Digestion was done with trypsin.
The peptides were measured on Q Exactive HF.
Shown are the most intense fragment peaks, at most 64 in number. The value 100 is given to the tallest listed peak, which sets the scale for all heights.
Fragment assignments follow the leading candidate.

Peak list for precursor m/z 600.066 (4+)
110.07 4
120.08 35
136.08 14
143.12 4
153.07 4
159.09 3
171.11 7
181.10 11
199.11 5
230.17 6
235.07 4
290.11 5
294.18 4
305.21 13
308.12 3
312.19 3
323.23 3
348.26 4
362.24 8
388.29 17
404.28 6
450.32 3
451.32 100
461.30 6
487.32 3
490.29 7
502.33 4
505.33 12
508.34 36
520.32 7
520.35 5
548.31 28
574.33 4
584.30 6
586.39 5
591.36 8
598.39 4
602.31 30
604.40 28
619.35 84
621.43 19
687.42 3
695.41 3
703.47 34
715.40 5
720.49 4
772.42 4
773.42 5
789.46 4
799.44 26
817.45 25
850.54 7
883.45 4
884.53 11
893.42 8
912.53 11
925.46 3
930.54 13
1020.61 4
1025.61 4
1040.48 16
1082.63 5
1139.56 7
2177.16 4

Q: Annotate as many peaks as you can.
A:
136.08	Imm-Y
143.12	IG-CO internal
159.09	Imm-W
171.11	IG internal
181.10	PT-H2O internal
199.11	PT internal
235.07	SM[Oxidation] internal
290.11	GYS-H2O internal
294.18	PTL-H2O internal
305.21	cleaved tag
308.12	GYS internal
312.19	PTL internal
362.24	b1
451.32	y1
520.32	a2
548.31	b2
584.30	y2-H2O
591.36	a3
602.31	y2
619.35	b3
715.40	y3
772.42	y4
789.46	a5
799.44	b5-H2O
817.45	b5
883.45	y5-NH3
912.53	b6-H2O
930.54	b6
1025.61	b7-H2O
1082.63	b8-H2O

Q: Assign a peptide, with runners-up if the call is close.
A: [TMTpro]-GWAPTLIGYSM[Oxidation]QGLC[Trioxidation]K[TMTpro] (prob. 0.90)

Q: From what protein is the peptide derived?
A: Solute carrier family 25 member 3 (Slc25a3, P16036), residues 116 to 131.